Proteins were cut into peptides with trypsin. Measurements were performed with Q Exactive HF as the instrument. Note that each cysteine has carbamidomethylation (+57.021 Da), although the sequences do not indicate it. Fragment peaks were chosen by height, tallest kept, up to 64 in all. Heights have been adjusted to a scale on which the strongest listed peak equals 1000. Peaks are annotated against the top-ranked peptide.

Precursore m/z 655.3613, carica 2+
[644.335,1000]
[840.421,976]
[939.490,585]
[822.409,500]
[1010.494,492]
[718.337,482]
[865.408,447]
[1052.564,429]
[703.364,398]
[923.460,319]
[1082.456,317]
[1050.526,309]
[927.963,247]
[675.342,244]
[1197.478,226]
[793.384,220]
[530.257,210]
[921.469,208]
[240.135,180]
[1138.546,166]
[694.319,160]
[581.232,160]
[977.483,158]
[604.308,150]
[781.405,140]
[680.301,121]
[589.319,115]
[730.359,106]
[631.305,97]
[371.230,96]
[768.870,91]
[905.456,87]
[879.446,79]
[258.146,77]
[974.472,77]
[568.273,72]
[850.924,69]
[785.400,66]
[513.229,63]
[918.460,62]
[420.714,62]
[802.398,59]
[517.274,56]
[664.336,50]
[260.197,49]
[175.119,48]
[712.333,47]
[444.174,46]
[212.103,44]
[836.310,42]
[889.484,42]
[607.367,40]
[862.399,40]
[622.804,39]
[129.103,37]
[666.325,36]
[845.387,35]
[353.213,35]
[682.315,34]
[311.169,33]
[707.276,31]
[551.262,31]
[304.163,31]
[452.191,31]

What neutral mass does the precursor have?
1308.708 Da; that is (m/z − 1.00728) times 2.

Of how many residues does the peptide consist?
The peptide has 12 residues.

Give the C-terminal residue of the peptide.
Lysine, K.

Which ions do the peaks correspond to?
m/z 260.197: y2 +LK
m/z 589.319: y5 +AEE
m/z 703.364: y6 +N
m/z 840.421: y7 +H
m/z 420.714: y7²⁺
m/z 939.490: y8 +V
m/z 1052.564: y9 +L
m/z 258.146: b3 +GTV
m/z 371.230: b4 +L
m/z 921.469: b9
m/z 1050.526: b10 +E
m/z 129.103: y1-H2O
m/z 822.409: y7-H2O
m/z 240.135: b3-H2O
m/z 444.174: int NAEE
m/z 452.191: int HNAE

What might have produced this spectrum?
GTVLVHNAEELK (very strong, 99%)

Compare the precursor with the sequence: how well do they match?
Referenced to the computed m/z of 655.3592, the error is +3.3 ppm.

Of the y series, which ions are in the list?
y2, y5, y6, y7, y8 and y9.

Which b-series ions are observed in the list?
b3, b4, b9 and b10.

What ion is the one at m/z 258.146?
It is b3 at m/z 258.146: the first 3 residues (GTV), charge 1+.